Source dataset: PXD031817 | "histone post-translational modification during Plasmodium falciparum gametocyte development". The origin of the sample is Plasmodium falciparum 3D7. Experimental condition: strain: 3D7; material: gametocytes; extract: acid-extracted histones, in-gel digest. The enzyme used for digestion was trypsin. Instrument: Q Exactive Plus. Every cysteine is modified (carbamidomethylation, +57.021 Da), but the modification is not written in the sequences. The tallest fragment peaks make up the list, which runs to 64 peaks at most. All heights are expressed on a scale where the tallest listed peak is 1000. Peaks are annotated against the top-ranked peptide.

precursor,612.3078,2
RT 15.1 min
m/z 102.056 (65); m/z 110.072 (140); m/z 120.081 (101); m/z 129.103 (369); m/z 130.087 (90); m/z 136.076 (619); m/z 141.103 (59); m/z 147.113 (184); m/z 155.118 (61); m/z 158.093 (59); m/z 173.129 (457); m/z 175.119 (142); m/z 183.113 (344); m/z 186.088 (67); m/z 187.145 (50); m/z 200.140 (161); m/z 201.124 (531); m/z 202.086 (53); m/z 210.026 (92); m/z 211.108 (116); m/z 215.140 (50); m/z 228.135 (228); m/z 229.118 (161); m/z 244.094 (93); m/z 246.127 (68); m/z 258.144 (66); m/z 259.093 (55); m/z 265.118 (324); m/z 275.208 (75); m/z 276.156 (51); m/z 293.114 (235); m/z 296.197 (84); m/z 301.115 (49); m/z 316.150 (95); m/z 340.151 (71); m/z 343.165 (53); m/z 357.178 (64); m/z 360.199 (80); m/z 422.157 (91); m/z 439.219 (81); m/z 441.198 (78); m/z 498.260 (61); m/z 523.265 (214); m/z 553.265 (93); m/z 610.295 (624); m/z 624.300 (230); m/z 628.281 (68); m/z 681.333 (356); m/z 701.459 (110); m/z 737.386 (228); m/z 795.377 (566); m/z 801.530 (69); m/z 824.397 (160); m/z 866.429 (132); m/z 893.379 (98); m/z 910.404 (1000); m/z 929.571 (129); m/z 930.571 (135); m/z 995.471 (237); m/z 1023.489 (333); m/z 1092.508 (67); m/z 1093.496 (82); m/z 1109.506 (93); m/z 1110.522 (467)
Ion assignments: 136.076 is immonium Y, 158.093 is y1-NH3, 173.129 is a2, 175.119 is y1, 183.113 is b2-H2O, 186.088 is internal NA, 201.124 is b2, 229.118 is internal ID, 296.197 is b3-H2O, 301.115 is internal DNA, 316.150 is internal SID, 343.165 is internal IDN, 360.199 is y3, 523.265 is y4, 610.295 is y5, 681.333 is y6, 795.377 is y7, 893.379 is y8-NH3, 910.404 is y8, 1023.489 is y9, 1092.508 is y10-H2O, 1093.496 is y10-NH3, 1110.522 is y10
Leading candidate: ISIDNASYNAR
P(correct): 99%
Elemental formula: C51H82N16O19 | Calculated mass: 1222.5942 Da | Error: +5.6 ppm | Share of listed intensity explained: 57% | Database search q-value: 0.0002 | Organism: Plasmodium falciparum